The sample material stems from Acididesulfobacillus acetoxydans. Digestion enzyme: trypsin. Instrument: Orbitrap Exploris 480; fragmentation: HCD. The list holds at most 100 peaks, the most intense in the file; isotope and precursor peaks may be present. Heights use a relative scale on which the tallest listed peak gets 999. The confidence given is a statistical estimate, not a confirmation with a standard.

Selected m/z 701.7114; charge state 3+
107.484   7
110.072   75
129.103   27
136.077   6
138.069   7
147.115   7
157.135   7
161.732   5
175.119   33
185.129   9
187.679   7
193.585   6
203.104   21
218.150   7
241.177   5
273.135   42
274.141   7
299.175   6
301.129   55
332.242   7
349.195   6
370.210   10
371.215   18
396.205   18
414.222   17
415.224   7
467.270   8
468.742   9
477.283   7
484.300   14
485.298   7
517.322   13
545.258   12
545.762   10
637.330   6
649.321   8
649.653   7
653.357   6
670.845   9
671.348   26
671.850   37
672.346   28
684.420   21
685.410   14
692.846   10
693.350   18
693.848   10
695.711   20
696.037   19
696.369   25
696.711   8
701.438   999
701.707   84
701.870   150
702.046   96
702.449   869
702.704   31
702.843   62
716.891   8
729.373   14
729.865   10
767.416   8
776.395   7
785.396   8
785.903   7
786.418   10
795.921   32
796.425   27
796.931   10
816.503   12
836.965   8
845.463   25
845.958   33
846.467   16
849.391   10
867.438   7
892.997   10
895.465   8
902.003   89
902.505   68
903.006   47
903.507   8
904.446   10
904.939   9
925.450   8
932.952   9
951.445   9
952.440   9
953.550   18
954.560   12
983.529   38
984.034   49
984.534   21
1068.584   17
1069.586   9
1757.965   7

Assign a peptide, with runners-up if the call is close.
HYLVGTAGHVDHGKTELIR, high, 99%

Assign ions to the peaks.
  110.072 immonium H
  136.077 immonium Y
  175.119 y1
  273.135 a2
  274.141 a2 isotope
  301.129 b2
  396.205 b3-H2O
  414.222 b3
  415.224 b3 isotope
  468.742 b9++
  477.283 y8++
  653.357 b6-H2O
  671.348 b6
  695.711 prec-H2O+++
  701.707 prec+++
  702.046 prec+++ isotope
  716.891 y13++
  767.416 y14++
  795.921 y15++
  796.425 y15++ isotope
  796.931 y15++ 2nd isotope
  816.503 y7
  845.463 y16++
  845.958 y16++ isotope
  846.467 y16++ 2nd isotope
  892.997 y17-H2O++
  902.003 y17++
  902.505 y17++ isotope
  903.006 y17++ 2nd isotope
  903.507 y17++ 3rd isotope
  953.550 y8
  954.560 y8 isotope
  983.529 y18++
  984.034 y18++ isotope
  984.534 y18++ 2nd isotope
  1068.584 y9
  1069.586 y9 isotope

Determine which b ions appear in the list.
b2, b3, b6 and b9.

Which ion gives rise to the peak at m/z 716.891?
The peak at m/z 716.891 belongs to y13++, i.e. the last 13 residues (AGHVDHGKTELIR), charge 2+.

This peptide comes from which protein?
Selenocysteine-specific elongation factor (DEACI_0437, A0A8S0W1S3), residues 5 to 23.

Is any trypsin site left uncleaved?
1, namely after K14.